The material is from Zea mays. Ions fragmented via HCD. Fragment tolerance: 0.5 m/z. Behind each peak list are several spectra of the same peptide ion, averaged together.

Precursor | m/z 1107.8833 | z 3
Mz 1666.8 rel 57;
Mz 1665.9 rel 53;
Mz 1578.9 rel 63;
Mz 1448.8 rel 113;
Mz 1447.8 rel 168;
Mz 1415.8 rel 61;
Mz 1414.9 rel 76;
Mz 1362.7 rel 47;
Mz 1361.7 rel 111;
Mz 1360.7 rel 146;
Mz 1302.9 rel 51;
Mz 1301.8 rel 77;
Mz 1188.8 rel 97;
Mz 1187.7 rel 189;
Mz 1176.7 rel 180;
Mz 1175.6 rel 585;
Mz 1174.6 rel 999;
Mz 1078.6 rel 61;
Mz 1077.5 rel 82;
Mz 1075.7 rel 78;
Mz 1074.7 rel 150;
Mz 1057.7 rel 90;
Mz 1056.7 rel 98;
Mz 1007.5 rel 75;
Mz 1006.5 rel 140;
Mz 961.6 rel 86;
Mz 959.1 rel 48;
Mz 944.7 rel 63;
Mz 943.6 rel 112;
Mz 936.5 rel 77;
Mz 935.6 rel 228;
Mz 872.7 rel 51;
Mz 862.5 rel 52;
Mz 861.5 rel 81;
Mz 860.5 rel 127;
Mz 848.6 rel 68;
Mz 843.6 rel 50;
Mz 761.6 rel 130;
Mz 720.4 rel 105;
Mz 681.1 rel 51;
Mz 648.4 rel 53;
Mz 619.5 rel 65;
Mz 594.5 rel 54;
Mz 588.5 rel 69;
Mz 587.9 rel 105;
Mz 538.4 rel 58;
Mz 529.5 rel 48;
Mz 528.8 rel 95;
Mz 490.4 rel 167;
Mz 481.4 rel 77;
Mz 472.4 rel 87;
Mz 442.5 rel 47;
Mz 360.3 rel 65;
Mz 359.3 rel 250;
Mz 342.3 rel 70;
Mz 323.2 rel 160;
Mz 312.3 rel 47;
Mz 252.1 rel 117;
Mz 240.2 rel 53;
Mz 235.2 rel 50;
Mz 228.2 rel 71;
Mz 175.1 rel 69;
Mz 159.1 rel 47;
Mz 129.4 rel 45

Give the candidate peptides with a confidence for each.
NHAPIDLVTLININQSMSWPAASQTEMPSR - confident

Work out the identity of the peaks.
175.1 -> y1, 359.3 -> y3, 490.4 -> y4, 619.5 -> y5, 720.4 -> y6, 848.6 -> y7, 935.6 -> y8, 1006.5 -> y9, 1077.5 -> y10, 1174.6 -> y11, 587.9 -> y11^2, 1360.7 -> y12, 681.1 -> y12^2, 1447.8 -> y13, 1578.9 -> y14, 1665.9 -> y15, 252.1 -> b2, 323.2 -> b3, 648.4 -> b6, 761.6 -> b7, 860.5 -> b8, 961.6 -> b9, 481.4 -> b9^2, 1074.7 -> b10, 1187.7 -> b11, 594.5 -> b11^2, 1301.8 -> b12, 1414.9 -> b13, 872.7 -> b16^2, 342.3 -> y3-17, 472.4 -> y4-18, 235.2 -> b2-17, 843.6 -> b8-17, 943.6 -> b9-18, 1056.7 -> b10-18, 159.1 -> Imm-W, 360.3 -> y3 isotope, 861.5 -> b8 isotope, 936.5 -> y8 isotope, 944.7 -> b9-18 isotope, 1007.5 -> y9 isotope, 1075.7 -> b10 isotope, 1078.6 -> y10 isotope, 1175.6 -> y11 isotope, 1188.8 -> b11 isotope, 1302.9 -> b12 isotope, 1361.7 -> y12 isotope, 1415.8 -> b13 isotope, 1448.8 -> y13 isotope, 1666.8 -> y15 isotope

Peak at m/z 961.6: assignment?
The ion b9 gives the peak at m/z 961.6; it corresponds to the first 9 residues (NHAPIDLVT), charge 1+.

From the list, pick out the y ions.
y1, y3, y4, y5, y6, y7, y8, y9, y10, y11, y12, y13, y14 and y15.

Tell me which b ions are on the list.
b2, b3, b6, b7, b8, b9, b10, b11, b12, b13 and b16.